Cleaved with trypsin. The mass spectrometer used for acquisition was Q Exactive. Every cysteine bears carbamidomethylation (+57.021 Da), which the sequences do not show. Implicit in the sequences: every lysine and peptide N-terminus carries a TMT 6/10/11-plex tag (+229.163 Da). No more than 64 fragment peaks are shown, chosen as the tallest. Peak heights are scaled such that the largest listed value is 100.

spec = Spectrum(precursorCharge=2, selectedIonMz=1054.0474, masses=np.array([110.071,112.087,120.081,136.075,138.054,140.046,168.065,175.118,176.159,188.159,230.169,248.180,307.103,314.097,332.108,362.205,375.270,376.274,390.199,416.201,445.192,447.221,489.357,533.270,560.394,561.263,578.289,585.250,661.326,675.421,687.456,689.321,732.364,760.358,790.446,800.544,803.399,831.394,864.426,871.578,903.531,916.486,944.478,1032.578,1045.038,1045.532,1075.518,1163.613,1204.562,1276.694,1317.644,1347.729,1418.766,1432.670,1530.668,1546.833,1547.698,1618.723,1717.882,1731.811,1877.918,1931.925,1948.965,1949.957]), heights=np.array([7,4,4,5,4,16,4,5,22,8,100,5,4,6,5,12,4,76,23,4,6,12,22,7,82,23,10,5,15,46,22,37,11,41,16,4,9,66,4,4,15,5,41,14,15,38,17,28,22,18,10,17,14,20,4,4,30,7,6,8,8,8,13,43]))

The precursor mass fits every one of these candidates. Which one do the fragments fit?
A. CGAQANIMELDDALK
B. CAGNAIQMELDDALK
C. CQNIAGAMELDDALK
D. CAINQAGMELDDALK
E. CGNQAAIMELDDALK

Choice E, CGNQAAIMELDDALK.

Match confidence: 99%
Fragment assignments: tag ion (230.17) | a1 (362.21) | y1 (376.27) | b1 (390.20) | b2 (447.22) | y2 (489.36) | a3 (533.27) | y3 (560.39) | b3 (561.26) | a4 (661.33) | y4 (675.42) | b4 (689.32) | a5 (732.36) | b5 (760.36) | y5 (790.45) | a6 (803.40) | b6 (831.39) | y6 (903.53) | a7 (916.49) | b7 (944.48) | y7 (1032.58) | parent-H2O^2 (1045.04) | parent-NH3^2 (1045.53) | b8 (1075.52) | y8 (1163.61) | b9 (1204.56) | y9 (1276.69) | b10 (1317.64) | y10 (1347.73) | y11 (1418.77) | b11 (1432.67) | b12-NH3 (1530.67) | y12 (1546.83) | b12 (1547.70) | b13 (1618.72) | y14 (1717.88) | b14 (1731.81)